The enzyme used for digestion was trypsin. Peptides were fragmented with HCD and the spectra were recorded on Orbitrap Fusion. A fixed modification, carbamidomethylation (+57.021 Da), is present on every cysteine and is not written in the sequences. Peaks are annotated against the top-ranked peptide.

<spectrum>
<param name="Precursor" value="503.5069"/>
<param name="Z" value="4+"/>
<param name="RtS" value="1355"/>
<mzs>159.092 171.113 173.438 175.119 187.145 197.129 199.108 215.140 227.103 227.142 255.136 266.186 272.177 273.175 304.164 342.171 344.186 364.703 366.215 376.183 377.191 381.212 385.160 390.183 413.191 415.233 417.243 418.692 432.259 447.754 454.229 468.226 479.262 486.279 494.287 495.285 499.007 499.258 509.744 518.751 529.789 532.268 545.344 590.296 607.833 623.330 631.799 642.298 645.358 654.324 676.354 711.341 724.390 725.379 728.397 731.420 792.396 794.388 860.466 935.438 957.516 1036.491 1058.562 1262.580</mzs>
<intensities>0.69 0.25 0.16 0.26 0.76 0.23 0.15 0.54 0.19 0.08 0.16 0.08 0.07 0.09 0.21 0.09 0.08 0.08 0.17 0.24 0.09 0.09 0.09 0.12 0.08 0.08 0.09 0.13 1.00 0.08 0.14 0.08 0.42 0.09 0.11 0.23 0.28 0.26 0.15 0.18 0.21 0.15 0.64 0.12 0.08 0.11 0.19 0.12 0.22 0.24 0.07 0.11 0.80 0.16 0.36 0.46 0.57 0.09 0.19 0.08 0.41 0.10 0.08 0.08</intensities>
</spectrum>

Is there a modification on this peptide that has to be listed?
No.

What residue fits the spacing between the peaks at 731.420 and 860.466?
The two peaks differ by 129.046; this matches glutamate (E), residue mass 129.043.

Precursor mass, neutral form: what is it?
Using (m/z − 1.00728) × 4, the mass is 2009.998 Da.

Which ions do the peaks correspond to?
  175.119 y1
  304.164 y2
  432.259 y3
  545.344 y4
  273.175 y4^2
  731.420 y5
  366.215 y5^2
  860.466 y6
  957.516 y7
  479.262 y7^2
  1058.562 y8
  529.789 y8^2
  607.833 y10^2
  676.354 y11^2
  590.296 y14^3
  415.233 y3-17
  385.160 b3-18
  642.298 b5-18
  390.183 b6-18^2
  418.692 b7-18^2
  935.438 b8-18
  468.226 b8-18^2
  1036.491 b9-18
  518.751 b9-18^2
  1262.580 b11-18
  631.799 b11-18^2
  215.140 a2
  499.007 precursor-18^4
  499.258 precursor-17^4
  171.113 internal TP-28
  199.108 internal TP
  227.103 internal PE
  159.092 Imm-W

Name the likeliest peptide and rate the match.
ELCKEHGVTPEWIKER
Probability: 99%

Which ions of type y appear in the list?
y1, y2, y3, y4, y5, y6, y7, y8, y10, y11 and y14.

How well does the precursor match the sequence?
The computed m/z is 503.5071; the error is therefore -0.4 ppm.

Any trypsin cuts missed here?
Yes: after K4 and K14 (2 in all).

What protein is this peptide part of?
Acetyl-CoA C-acetyltransferase (atoB, D5RE94), residues 330 to 345.